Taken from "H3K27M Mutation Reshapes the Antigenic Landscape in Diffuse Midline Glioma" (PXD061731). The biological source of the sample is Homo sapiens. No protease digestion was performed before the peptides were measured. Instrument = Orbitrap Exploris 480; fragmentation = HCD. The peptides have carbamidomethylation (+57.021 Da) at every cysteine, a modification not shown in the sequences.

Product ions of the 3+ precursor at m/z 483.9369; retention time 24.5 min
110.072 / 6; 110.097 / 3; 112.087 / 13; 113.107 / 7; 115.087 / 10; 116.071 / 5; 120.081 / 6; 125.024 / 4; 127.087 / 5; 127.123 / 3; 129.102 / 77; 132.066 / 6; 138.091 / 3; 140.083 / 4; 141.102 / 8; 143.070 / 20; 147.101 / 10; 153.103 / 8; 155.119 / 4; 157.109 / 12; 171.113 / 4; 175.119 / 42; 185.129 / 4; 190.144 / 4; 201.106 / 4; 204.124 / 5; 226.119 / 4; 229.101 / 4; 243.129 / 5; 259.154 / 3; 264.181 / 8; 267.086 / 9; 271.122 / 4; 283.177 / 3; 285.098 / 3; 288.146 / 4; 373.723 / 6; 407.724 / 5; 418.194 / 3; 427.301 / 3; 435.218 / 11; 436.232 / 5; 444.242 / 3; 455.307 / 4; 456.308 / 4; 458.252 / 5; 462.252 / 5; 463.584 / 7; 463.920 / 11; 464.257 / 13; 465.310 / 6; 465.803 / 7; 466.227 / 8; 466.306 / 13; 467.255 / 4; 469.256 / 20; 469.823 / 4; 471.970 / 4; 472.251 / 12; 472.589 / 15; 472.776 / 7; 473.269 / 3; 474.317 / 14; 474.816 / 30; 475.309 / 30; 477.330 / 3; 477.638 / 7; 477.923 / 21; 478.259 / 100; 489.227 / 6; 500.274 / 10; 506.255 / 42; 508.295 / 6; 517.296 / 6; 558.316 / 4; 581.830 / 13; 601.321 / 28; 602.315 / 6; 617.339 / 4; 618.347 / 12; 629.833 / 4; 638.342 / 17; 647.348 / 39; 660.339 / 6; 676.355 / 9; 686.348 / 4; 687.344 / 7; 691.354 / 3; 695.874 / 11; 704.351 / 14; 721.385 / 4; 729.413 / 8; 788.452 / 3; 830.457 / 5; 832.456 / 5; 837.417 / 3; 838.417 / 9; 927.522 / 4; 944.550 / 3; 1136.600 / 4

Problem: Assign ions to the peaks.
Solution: 175.12 y1 +R; 517.30 y3 +WR; 259.15 y3++; 618.35 y4 +T; 373.72 y5++ +K; 944.55 y7 +PT; 472.78 y7++; 508.30 y8++ +A; 581.83 y9++ +F; 647.35 y10++ +M; 288.15 b2 +RM; 435.22 b3 +F; 506.26 b4 +A; 704.35 b6 +PT; 832.46 b7 +K; 467.26 b8++ +T; 638.34 b10++ +WR; 157.11 y1-H2O; 500.27 y3-NH3; 601.32 y4-NH3; 729.41 y5-NH3; 830.46 y6-NH3; 927.52 y7-NH3; 464.26 y7-NH3++; 271.12 b2-NH3; 418.19 b3-NH3; 489.23 b4-NH3; 686.35 b6-H2O; 407.72 b7-H2O++; 458.25 b8-H2O++; 629.83 b10-NH3++; 477.92 p-H2O+++; 478.26 p-NH3+++; 112.09 imm R-NH3; 120.08 imm F

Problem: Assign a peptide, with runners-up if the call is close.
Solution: RMFAPTKTWRR, probability 0.99

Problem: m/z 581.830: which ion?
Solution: The m/z 581.830 peak is y9++, meaning the last 9 residues (FAPTKTWRR), charge 2+.

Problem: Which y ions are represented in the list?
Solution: y1, y3, y4, y5, y7, y8, y9 and y10.